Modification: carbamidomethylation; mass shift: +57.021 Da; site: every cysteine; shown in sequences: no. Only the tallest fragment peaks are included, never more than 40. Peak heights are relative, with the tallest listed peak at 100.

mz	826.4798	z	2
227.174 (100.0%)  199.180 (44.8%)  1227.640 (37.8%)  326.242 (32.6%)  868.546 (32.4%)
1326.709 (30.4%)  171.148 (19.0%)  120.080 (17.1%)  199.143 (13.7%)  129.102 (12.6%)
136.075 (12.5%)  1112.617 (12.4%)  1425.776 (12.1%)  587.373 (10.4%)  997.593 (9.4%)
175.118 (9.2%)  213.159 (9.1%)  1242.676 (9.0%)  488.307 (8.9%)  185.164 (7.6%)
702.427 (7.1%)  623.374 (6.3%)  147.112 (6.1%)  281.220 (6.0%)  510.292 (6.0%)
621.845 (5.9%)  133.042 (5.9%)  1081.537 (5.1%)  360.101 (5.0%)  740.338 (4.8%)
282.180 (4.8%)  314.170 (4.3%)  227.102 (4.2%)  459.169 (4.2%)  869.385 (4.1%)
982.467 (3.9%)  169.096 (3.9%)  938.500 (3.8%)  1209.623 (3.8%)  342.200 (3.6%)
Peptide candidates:
  ILVVDDEPAIVELVK (prob. 99%)
Theoretical neutral mass: 1650.9444 Da
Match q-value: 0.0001
Neutral mass: 1650.945 Da
Residues whose order the peaks leave open: P8-I10, E12-V14
Ions assigned:
- 227.174: b2
- 199.180: a2
- 1227.640: y11
- 326.242: b3
- 868.546: y8
- 1326.709: y12
- 171.148: VV-CO internal
- 199.143: VV internal
- 129.102: y1-H2O
- 1112.617: y10
- 1425.776: y13
- 587.373: y5
- 997.593: y9
- 213.159: LV internal
- 488.307: y4
- 185.164: LV-CO internal
- 623.374: PAIVEL internal
- 147.112: y1
- 510.292: PAIVE internal
- 360.101: DDE internal
- 282.180: PAI internal
- 314.170: VVD internal
- 227.102: EP internal
- 459.169: VDDE internal
- 169.096: PA internal
- 1209.623: y11-H2O
- 342.200: IVE internal

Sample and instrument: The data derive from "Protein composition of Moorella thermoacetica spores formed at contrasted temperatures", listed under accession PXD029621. The sample analysed here came from Moorella thermoacetica ATCC 39073. Conditions of this sample: strain: ATCC 39073; material: spores; treatment: sporulation at 55 °C; medium: meat liver agar; extract: total spore protein extract. Cleaved with trypsin. Instrument and fragmentation method: Exactive Plus, HCD.